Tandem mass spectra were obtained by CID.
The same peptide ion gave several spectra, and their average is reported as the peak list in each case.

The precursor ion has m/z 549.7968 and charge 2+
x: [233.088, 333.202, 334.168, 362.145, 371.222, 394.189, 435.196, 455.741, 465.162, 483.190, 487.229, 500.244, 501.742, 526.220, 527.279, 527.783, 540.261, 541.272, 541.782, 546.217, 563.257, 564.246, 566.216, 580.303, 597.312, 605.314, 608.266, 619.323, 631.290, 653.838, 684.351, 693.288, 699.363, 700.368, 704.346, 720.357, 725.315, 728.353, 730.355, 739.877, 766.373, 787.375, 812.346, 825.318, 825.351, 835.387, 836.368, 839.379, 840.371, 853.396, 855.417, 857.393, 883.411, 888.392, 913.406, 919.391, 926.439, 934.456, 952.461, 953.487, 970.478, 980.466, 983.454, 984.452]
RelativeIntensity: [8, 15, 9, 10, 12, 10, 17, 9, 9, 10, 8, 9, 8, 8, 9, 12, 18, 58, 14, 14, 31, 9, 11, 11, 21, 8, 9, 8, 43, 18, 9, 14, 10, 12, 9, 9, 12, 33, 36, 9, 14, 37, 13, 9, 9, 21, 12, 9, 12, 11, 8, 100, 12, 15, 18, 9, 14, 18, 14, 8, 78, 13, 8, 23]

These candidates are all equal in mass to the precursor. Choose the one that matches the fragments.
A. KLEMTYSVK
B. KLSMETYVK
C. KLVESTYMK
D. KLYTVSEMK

Answer A: KLEMTYSVK. Looking at matched b and y ions, we get 9 for A, 4 for B, 3 for C and 3 for D.

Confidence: 0.99
Marked peaks: 333.202: y3 | 597.312: y5 | 728.353: y6 | 857.393: y7 | 970.478: y8 | 371.222: b3 | 766.373: b6 | 853.396: b7 | 952.461: b8 | 839.379: y7-H2O | 840.371: y7-NH3 | 835.387: b7-H2O | 836.368: b7-NH3 | 934.456: b8-H2O | 541.272: precursor-NH3^2+ | 233.088: int(MT) | 483.190: int(MTYS) | 541.782: precursor-NH3^2+ isotope